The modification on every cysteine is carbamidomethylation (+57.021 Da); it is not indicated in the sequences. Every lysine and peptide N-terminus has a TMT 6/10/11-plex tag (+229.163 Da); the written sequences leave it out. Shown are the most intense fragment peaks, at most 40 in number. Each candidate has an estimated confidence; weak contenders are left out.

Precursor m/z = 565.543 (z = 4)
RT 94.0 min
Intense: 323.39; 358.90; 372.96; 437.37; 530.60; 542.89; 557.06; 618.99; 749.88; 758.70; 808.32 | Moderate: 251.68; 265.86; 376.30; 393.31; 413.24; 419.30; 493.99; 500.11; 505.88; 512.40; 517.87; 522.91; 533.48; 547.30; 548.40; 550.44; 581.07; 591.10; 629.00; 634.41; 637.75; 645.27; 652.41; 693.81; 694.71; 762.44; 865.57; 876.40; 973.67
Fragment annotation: 419.30 = y3 +FPR, 547.30 = y4 +Q, 634.41 = y5 +S, 762.44 = y6 +Q, 876.40 = y7 +N, 581.07 = y9++ +HF, 637.75 = y10++ +L, 693.81 = y11++ +I, 758.70 = y12++ +E, 808.32 = y13++ +V, 865.57 = y14++ +D, 393.31 = b1 +Y, 265.86 = b2++ +H, 645.27 = b3 +D, 323.39 = b3++, 372.96 = b4++ +V, 437.37 = b5++ +E, 493.99 = b6++ +I, 550.44 = b7++ +L, 618.99 = b8++ +H, 413.24 = b8+++, 749.88 = b10++ +FN, 542.89 = b11+++ +Q, 500.11 = b10+++ or y12-H2O+++, 512.40 = y8++ or b2-H2O
Candidates:
1. YHDVEILHFNQSQFPR [99%]
PTMs: only the fixed ones
Calculated monoisotopic mass: 2258.1435 Da
Cleavages seen: 13 of 15
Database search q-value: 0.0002
From protein: UTP--glucose-1-phosphate uridylyltransferase (PAPYR_4416, A0ABQ8UMH6)
Taxon: Paratrimastix pyriformis
Residues whose order the peaks leave open: F14-R16

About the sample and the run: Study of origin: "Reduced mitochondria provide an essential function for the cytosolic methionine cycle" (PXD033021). Sample origin: Paratrimastix pyriformis. Sample conditions: material: cells; tmt channels: differential centrifugation subcellular fractions (LOPIT). The protease used was trypsin. These are CID spectra acquired on Orbitrap Fusion. MS2 resolution: low (0.5 m/z tolerance).